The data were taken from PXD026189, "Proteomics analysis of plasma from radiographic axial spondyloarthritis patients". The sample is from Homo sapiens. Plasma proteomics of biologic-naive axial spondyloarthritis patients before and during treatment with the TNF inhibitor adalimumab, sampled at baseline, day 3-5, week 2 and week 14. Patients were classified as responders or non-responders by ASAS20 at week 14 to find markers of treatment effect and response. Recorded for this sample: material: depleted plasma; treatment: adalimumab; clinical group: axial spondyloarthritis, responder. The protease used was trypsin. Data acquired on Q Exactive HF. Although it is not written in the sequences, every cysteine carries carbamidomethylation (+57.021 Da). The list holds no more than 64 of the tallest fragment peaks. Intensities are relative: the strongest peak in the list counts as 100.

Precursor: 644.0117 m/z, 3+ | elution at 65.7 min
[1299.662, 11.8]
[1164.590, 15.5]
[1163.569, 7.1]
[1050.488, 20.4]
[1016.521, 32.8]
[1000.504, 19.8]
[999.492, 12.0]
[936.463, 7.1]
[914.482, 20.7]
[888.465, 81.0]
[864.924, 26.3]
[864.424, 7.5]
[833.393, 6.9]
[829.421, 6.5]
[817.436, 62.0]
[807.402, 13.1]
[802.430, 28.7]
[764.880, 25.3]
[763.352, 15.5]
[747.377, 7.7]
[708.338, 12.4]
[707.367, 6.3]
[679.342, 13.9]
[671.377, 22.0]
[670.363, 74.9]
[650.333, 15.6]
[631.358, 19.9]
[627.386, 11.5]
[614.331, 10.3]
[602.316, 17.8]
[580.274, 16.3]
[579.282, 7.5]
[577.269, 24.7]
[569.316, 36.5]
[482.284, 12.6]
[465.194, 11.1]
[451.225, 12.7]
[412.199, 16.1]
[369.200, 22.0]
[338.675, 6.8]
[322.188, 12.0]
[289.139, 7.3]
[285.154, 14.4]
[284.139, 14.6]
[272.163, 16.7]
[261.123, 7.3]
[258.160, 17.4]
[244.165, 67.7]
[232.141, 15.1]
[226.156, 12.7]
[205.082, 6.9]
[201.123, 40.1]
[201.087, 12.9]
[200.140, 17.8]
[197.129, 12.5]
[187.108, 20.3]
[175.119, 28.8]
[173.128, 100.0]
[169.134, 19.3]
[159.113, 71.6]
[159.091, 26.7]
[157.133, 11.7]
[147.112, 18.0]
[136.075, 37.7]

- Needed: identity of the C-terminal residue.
  Arginine (R).

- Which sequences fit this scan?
  AKLGNFPWQAFTSIHGR
Est. probability: 90%

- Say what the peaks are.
  159.091 immonium W, 175.119 y1, 200.140 b2, 232.141 y2, 285.154 LGN internal, 369.200 y3, 412.199 PWQ internal, 482.284 y4, 569.316 y5, 614.331 b6-NH3, 631.358 b6, 650.333 y11(2+), 670.363 y6, 817.436 y7, 888.465 y8, 914.482 b8, 1016.521 y9, 1299.662 y11
Looks chimeric with: SLAELGGHLDQQVEEFR, charge 3, m/z 643.32; its peaks: 201.123 b2, 272.163 b3, 322.188 y2, 580.274 y4, 679.342 y5, 807.402 y6, 1050.488 y8, 1163.569 y9